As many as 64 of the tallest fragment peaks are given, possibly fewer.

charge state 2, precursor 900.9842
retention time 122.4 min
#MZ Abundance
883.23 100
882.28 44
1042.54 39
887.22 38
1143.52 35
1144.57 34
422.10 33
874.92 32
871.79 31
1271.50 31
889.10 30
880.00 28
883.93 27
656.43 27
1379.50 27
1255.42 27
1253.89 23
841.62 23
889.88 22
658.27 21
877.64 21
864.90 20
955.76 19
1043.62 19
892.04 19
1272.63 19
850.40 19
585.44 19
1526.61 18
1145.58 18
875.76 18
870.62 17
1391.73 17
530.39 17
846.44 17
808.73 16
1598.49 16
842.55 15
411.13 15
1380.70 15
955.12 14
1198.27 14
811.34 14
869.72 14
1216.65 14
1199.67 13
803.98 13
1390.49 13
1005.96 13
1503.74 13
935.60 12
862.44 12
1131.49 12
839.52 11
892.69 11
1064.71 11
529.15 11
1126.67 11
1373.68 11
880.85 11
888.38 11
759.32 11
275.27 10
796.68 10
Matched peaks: y4 = 530.39 | b6 = 656.43 | p-H2O 2+ = 892.04 | b11 = 1271.50 | b11 iso1 = 1272.63 | y12 = 1503.74
Proposed peptides: {"IALSDRELVNC[Carbamidomethyl]ILER": "probable"}
Mods: carbamidomethylation on C11
Error: -1.4 ppm
Matched intensity: 10%
Protein match: Pentamidine resistance factor, mitochondrial (PNT1, P38969)
Neutral mass: 1799.954 Da
Residues whose order the peaks leave open: I1-L3, S4-R6, E7-C11, I12-R15

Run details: The sample derives from Saccharomyces cerevisiae. Experimental condition: run type: fraction series; material: daughter cells; time: one synchronized cell cycle from virgin G1 cells; fraction: 21. The protease used was trypsin. Spectrometer: LTQ Orbitrap. Low-resolution MS/MS; allow 0.5 m/z on fragment masses.